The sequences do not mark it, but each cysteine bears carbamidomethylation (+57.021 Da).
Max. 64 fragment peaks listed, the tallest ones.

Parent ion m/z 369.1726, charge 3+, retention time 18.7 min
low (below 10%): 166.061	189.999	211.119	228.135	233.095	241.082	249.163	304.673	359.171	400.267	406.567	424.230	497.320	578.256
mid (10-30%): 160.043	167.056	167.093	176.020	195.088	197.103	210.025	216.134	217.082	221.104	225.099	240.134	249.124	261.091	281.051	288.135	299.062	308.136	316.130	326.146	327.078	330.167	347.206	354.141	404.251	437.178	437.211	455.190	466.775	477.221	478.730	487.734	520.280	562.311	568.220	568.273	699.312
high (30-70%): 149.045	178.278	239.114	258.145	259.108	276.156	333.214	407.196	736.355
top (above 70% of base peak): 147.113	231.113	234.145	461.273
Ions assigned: 147.11 is y1+; 276.16 is y2+; 407.20 is y3+; 520.28 is y4+; 736.36 is y6+; 437.21 is y7++; 487.73 is y8++; 233.10 is b2+; 699.31 is b6+; 258.15 is y2-H2O+; 478.73 is y8-H2O++; 568.22 is b5-H2O+; 308.14 is internal THS-H2O; 326.15 is internal THS; 330.17 is internal SEL; 354.14 is internal HSE; 455.19 is internal THSE
Peptide: MTHSELMEK - 0.99
Modifications: none | Theoretical neutral mass: 1104.4944 Da | Precursor mass error: +1.4 ppm | Bond coverage: 7 of 8 | Observed mass: 1104.496 Da

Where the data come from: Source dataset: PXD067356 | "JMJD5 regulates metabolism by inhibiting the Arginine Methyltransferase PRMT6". The study covers Homo sapiens and Mus musculus. Sample conditions: genotype: JMJD5 wild type. For digestion, trypsin was used. The instrument was Orbitrap Fusion Lumos, and the fragmentation method was HCD.